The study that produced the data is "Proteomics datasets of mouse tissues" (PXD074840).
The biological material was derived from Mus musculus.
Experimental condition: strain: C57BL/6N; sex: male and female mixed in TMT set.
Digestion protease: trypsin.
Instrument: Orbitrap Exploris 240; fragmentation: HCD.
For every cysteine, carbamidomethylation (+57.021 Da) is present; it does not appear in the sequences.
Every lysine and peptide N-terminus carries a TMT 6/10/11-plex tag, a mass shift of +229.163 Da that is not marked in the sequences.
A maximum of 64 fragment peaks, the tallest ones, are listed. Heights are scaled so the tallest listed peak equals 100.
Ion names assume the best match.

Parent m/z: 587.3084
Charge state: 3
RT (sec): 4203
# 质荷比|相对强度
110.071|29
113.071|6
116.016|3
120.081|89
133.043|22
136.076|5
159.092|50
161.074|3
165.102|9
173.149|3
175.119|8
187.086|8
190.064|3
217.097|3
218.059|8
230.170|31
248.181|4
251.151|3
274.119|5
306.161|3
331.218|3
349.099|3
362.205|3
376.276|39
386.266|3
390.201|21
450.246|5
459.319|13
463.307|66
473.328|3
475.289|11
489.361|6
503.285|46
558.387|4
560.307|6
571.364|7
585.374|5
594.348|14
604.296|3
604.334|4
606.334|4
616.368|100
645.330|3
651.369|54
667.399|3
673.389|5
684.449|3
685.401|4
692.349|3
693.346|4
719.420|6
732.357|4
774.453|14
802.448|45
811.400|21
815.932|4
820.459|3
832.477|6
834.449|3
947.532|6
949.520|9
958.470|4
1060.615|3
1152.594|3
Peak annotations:
376.28 y1 +K
463.31 y2 +S
594.35 y3 +M
651.37 y4 +G
811.40 y5 +C
958.47 y6 +F
390.20 b1 +C
503.29 b2 +L
616.37 b3 +L
802.45 b4 +W
949.52 b5 +F
362.21 a1
475.29 a2
774.45 a4
190.06 int CG-CO
218.06 int CG
349.10 int CGM
120.08 Imm-F
133.04 Imm-C(cam)
159.09 Imm-W
230.17 intact tag
Leading candidate: CLLWFCGMSK - almost certain
Elemental formula: C74[13C]8H128N16[15N]2O18S3
Theoretical neutral mass: 1758.9025 Da
Matched intensity: 75%
Bonds covered: 9 of 9
Source protein: Sodium/glucose cotransporter 2 (Slc5a2, Q923I7)
Neutral mass: 1758.903 Da